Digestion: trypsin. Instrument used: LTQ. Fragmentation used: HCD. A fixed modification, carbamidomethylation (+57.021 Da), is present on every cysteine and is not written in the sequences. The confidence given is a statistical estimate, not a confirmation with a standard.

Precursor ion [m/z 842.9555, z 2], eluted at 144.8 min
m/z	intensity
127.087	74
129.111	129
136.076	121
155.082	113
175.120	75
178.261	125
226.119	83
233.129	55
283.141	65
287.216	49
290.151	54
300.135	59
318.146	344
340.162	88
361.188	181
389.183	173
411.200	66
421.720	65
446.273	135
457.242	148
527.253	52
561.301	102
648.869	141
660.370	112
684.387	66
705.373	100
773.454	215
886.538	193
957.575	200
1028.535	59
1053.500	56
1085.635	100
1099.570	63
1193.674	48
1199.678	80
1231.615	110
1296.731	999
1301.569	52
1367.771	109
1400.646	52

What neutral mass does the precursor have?
First m/z − 1.00728, then × 2: 1683.896 Da.

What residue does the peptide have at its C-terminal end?
That is arginine (R).

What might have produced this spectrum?
GPYAPNQAILVDLASR
Confidence: 99%
Could also be: none

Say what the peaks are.
mz,ion
175.120,y1 +R
446.273,y4 +LAS
561.301,y5 +D
660.370,y6 +V
773.454,y7 +L
886.538,y8 +I
957.575,y9 +A
1085.635,y10 +Q
1199.678,y11 +N
1296.731,y12 +P
648.869,y12++
1367.771,y13 +A
684.387,y13++
155.082,b2 +GP
318.146,b3 +Y
389.183,b4 +A
300.135,b3-H2O
127.087,a2
290.151,a3
361.188,a4
283.141,internal-APN
340.162,internal-PNQ
411.200,internal-APNQ
136.076,Y immonium

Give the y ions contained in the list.
y1, y4, y5, y6, y7, y8, y9, y10, y11, y12 and y13.

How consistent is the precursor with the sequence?
Since the calculated m/z is 842.9545, the error works out to +1.2 ppm.

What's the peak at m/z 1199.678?
The peak at m/z 1199.678 belongs to y11, i.e. the last 11 residues (NQAILVDLASR), charge 1+.